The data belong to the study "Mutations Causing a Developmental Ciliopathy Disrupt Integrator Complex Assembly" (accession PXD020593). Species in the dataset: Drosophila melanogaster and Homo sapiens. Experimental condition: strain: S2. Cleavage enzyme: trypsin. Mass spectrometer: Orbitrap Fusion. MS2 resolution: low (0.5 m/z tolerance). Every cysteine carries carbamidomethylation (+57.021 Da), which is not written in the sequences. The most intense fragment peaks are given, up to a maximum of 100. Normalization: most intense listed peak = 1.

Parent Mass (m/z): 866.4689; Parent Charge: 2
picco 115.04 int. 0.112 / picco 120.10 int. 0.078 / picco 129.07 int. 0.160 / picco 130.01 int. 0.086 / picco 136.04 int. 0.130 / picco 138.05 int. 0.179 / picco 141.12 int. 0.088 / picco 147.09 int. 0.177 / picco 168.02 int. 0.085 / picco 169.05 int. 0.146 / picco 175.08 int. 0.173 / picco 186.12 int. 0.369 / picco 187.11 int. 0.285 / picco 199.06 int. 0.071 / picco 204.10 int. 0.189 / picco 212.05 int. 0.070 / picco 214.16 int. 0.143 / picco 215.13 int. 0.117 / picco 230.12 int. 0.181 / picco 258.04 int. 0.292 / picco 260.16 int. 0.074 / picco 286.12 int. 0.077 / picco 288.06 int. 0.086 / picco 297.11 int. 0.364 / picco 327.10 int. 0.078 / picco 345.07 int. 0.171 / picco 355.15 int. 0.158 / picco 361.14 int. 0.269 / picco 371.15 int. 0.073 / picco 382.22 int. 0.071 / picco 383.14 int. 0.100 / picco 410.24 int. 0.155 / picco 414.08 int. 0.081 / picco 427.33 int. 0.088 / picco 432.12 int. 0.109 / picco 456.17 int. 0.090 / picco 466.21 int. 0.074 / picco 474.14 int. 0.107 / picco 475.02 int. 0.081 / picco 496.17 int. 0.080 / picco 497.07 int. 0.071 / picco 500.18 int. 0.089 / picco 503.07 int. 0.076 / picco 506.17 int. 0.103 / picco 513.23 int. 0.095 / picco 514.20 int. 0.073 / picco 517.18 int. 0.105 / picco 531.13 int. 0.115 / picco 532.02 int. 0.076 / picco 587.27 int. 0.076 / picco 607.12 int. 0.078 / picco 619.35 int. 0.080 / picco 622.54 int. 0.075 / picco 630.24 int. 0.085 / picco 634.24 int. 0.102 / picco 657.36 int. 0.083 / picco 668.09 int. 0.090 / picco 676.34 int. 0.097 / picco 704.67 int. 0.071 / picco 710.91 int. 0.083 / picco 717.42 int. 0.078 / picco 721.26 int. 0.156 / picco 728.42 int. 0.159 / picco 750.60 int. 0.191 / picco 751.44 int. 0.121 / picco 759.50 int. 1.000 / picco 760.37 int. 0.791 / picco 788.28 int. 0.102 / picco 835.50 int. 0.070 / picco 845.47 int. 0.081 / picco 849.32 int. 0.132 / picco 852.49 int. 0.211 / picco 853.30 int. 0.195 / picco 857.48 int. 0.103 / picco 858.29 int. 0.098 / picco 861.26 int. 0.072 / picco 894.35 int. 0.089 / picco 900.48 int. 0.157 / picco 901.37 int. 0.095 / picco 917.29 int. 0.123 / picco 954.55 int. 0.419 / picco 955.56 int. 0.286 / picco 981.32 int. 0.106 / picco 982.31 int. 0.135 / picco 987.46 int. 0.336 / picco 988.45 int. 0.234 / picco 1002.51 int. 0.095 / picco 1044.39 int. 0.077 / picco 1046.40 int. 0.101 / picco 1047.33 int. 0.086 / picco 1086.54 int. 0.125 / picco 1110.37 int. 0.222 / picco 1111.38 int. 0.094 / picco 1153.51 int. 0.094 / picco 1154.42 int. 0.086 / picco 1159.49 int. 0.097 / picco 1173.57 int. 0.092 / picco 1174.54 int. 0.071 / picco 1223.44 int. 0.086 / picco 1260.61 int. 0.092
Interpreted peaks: 147.09 [y1], 260.16 [y2], 361.14 [y3], 474.14 [y4], 900.48 [y8], 987.46 [y9], 1086.54 [y10], 1173.57 [y11], 1260.61 [y12], 710.91 [y13++], 759.50 [y14++], 129.07 [y1-H2O], 531.13 [a5], 717.42 [a7], 861.26 [a9], 857.48 [precursor-H2O++], 901.37 [y8 iso1], 988.45 [y9 iso1], 1174.54 [y11 iso1]
Best hit: TLPCSSVSGQQIITLK
Conf.: near certain, 99%
Close rivals: none found
Formula: C74H130N20O25S | Share of listed intensity explained: 24% | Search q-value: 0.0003 | Precursor neutral mass: 1730.923 Da